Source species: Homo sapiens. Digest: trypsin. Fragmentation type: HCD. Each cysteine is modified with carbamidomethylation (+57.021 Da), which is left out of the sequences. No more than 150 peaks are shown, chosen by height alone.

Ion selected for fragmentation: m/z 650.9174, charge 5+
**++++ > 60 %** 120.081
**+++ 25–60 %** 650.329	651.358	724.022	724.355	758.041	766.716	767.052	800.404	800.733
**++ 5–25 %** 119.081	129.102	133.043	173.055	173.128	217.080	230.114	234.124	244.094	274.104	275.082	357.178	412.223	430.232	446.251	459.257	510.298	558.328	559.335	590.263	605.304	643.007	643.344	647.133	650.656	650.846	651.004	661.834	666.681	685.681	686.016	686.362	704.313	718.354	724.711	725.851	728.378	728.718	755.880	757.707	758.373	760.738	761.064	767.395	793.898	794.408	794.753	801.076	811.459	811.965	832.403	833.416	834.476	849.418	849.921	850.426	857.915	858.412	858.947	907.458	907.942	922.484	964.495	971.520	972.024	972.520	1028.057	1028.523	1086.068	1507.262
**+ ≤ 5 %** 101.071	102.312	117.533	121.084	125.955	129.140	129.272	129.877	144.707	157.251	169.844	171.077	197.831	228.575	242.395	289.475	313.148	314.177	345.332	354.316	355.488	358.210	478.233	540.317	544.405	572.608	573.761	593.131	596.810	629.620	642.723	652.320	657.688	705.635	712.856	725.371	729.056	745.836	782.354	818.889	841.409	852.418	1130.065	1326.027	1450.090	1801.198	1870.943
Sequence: KTQTVCNFTDGALVQHQEWDGKESTITR with an M+1 precursor
Est. probability: 50%
Also possible: KTQTVCNFTDGALVQHQ[+0.9840]EWDGKESTITR (prob. 20%); KTQTVCNFTDGALVQ[+0.9840]HQEWDGKESTITR (prob. 15%)
Taxon: Homo sapiens
Measured neutral mass: 3249.551 Da (M+1 peak)
Assignments for the leading candidate: 120.081 is immonium F | 724.022 is y19(3+) | 724.355 is y19(3+)+i | 758.041 is y20(3+)+i | 857.915 is y14(2+) | 757.707 is y20(3+) | 832.403 is b7 | 685.681 is y18(3+) | 686.016 is y18(3+)+i | 758.373 is y20(3+)+2i | 244.094 is internal-DGA | 558.328 is b5 | 718.354 is b6 | 133.043 is immonium C(cam) | 858.412 is y14(2+)+i | 793.898 is y13(2+) | 849.418 is y14-17(2+) | 643.344 is y16(3+)+i | 907.458 is y15(2+) | 430.232 is internal-TQTV | 446.251 is y8(2+) | 274.104 is internal-TDG | 459.257 is b4 | 643.007 is y16(3+) | 849.921 is y14-17(2+)+i | 559.335 is b5+i | 605.304 is y15(3+) | 834.476 is y7 | 357.178 is internal-DGAL | 666.681 is y17(3+) | 850.426 is y14-17(2+)+2i | 358.210 is b3 | 540.317 is b5-18 | 121.084 is immonium F+i | 596.810 is y10(2+) | 101.071 is immonium Q